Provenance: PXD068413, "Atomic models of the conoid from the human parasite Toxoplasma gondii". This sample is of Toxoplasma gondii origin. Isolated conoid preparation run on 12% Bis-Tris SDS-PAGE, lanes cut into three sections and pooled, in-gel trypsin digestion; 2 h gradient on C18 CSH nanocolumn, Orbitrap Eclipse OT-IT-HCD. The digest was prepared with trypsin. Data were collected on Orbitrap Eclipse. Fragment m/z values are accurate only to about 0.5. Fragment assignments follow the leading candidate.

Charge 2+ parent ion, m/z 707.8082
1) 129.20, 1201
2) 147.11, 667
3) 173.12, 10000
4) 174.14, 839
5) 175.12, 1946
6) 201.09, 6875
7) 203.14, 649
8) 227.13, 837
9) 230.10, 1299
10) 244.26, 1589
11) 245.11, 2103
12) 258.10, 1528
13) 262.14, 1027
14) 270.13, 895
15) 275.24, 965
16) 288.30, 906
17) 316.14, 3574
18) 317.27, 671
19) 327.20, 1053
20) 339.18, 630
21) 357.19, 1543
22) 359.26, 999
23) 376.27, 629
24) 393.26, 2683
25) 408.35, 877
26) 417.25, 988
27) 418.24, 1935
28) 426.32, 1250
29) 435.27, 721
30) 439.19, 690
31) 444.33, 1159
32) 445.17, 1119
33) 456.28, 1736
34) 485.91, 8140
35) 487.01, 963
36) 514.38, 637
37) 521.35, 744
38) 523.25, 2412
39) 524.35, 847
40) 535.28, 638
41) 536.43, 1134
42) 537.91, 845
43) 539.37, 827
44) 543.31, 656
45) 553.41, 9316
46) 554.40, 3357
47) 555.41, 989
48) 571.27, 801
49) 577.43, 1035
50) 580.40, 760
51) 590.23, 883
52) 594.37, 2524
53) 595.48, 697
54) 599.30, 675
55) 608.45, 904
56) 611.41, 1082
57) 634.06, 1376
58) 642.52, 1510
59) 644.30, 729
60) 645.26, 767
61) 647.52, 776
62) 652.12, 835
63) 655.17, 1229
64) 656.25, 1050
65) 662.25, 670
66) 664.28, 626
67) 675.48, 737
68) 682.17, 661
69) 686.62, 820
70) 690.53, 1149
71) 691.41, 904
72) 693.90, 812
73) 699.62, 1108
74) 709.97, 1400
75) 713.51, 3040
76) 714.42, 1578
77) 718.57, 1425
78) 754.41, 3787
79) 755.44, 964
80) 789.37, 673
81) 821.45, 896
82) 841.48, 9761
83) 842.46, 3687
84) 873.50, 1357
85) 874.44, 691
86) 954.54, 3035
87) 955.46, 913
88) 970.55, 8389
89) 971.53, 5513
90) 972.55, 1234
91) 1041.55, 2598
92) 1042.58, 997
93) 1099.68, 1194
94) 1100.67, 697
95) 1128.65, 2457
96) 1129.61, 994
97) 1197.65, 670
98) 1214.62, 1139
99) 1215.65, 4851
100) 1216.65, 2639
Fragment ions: 173.12 a2, 553.41 y5, 970.55 y8, 485.91 y8^2, 201.09 b2, 971.53 y8 isotope, 316.14 b3, 554.40 y5 isotope, 713.51 y6, 245.11 y2-NH3, 175.12 y1, 456.28 y4, 714.42 y6 isotope, 357.19 y6^2, 873.50 y7, 1099.68 y9, 1214.62 y10, 262.14 y2, 359.26 y3, 417.25 a4, 288.30 a3, 1100.67 y9 isotope, 874.44 y7 isotope, 439.19 y4-NH3, 535.28 y5-H2O, 514.38 a5, 664.28 y11^2
Peptide: SLDEPC[Carbamidomethyl]C[Carbamidomethyl]PPPSR
Estimated confidence: high, 99%
Runners-up: none
PTMs: carbamidomethylation on C6 and carbamidomethylation on C7 | Molecular formula: C57H91N17O21S2 | Precursor error: +0.1 ppm | Share of listed intensity explained: 44% | Bonds covered: 11 of 11 | Protein: Uncharacterized protein (TGME49_313780, A0A125YIG0) | Species: Toxoplasma gondii | Precursor neutral mass: 1413.602 Da